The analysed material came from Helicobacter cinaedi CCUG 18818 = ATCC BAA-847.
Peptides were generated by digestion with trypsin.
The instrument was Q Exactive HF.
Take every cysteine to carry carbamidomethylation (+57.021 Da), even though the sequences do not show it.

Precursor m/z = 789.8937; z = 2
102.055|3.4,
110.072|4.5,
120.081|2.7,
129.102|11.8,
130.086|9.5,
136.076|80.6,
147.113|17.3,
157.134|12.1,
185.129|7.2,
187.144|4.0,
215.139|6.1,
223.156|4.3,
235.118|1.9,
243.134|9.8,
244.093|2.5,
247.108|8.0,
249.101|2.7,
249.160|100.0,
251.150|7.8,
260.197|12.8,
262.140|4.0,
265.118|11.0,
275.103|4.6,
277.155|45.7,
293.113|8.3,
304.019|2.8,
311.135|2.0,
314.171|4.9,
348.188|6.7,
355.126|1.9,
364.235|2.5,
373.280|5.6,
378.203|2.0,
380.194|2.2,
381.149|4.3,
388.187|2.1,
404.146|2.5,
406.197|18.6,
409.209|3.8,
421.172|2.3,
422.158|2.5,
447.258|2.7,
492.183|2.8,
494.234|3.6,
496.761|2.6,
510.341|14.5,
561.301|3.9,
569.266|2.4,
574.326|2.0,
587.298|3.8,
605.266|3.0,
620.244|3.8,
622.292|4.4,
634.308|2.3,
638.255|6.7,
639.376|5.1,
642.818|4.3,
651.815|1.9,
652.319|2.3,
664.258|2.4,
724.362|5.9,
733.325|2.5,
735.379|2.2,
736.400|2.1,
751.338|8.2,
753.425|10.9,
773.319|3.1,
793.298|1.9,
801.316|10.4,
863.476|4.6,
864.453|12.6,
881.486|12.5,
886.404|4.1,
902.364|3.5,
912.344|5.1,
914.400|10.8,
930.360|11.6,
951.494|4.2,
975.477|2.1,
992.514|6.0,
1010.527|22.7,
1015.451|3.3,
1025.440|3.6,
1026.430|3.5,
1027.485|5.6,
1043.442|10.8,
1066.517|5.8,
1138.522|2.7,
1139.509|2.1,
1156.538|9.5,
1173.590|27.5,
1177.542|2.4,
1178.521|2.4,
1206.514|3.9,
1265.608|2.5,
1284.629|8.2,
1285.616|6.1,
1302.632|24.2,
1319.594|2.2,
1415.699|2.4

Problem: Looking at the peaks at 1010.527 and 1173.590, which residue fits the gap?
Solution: The residue matching the gap of 163.063 is tyrosine (Y), residue mass 163.063.

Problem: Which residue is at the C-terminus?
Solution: Lysine, i.e. K.

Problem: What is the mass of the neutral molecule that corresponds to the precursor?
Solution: 1577.773 Da, the result of (m/z minus 1.00728) times 2.

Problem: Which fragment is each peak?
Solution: E immonium at 102.06 | H immonium at 110.07 | y1-H2O at 129.10 | y1-NH3 at 130.09 | Y immonium at 136.08 | y1 at 147.11 | int(LE-CO) at 215.14 | int(HI-CO) at 223.16 | int(LE) at 243.13 | int(NE) at 244.09 | a2 at 249.16 | int(HI) at 251.15 | y2 at 260.20 | int(EY-CO) at 265.12 | int(EY-H2O) at 275.10 | b2 at 277.16 | int(EY) at 293.11 | int(HIL) at 364.24 | y3 at 373.28 | a3 at 378.20 | int(EHI) at 380.19 | int(NEH) at 381.15 | b3-H2O at 388.19 | int(EYE-H2O) at 404.15 | b3 at 406.20 | int(YEQ) at 421.17 | int(EYE) at 422.16 | int(NEHI) at 494.23 | y8-H2O²⁺ at 496.76 | y4 at 510.34 | b4 at 569.27 | y9²⁺ at 587.30 | y5 at 639.38 | y10-H2O²⁺ at 642.82 | y10²⁺ at 651.82 | y10²⁺ iso1 at 652.32 | y6-NH3 at 736.40 | y6 at 753.43 | y7-H2O at 863.48 | y7-NH3 at 864.45 | y7 at 881.49 | y8-H2O at 992.51 | y8 at 1010.53 | y9 at 1173.59 | b9 at 1206.51 | y10-H2O at 1284.63 | y10-NH3 at 1285.62 | y10 at 1302.63 | b10 at 1319.59

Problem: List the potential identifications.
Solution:
#1 YLEYEQNEHILK	firm

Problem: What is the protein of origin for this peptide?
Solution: Ribonucleoside-diphosphate reductase (HCBAA847_1083, A0AAI8MMM3), residues 370 to 381; the same sequence is also encoded elsewhere (other genes: 1).

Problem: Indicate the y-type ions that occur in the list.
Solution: y1, y2, y3, y4, y5, y6, y7, y8, y9 and y10.